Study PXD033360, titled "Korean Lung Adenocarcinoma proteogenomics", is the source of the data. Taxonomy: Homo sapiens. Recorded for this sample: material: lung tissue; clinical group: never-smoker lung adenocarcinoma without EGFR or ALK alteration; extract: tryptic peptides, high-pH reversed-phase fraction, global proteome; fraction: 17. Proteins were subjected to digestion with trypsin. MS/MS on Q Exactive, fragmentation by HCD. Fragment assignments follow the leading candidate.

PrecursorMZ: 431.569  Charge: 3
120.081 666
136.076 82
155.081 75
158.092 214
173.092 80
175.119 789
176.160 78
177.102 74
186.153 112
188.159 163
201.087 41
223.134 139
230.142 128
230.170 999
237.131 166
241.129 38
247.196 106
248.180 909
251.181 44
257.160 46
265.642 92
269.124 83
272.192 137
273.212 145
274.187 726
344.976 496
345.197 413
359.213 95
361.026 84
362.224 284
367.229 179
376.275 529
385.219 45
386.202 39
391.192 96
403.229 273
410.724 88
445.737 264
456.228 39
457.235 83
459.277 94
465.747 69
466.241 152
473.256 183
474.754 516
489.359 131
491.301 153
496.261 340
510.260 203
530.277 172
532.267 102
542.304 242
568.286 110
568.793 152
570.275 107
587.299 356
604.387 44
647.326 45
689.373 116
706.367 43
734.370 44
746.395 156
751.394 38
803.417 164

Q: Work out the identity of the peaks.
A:
  175.119 y1 +R
  274.187 y2 +V
  403.229 y3 +E
  410.724 y7²⁺
  474.754 y8²⁺ +Q
  345.197 b1 +(tmt)-D
  473.256 b2 +Q
  530.277 b3 +G
  587.299 b4 +G
  734.370 b5 +F
  445.737 b6²⁺ +R
  510.260 b7²⁺ +E
  158.092 y1-NH3
  257.160 y2-NH3
  385.219 y3-H2O
  386.202 y3-NH3
  542.304 y4-NH3
  689.373 y5-NH3
  746.395 y6-NH3
  803.417 y7-NH3
  465.747 y8-H2O²⁺
  466.241 y8-NH3²⁺
  456.228 b2-NH3
  570.275 b4-NH3
  706.367 a5
  120.081 Imm-F
  230.170 whole tag

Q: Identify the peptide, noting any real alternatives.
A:
1. (tmt)-DQGGFREVR (very strong)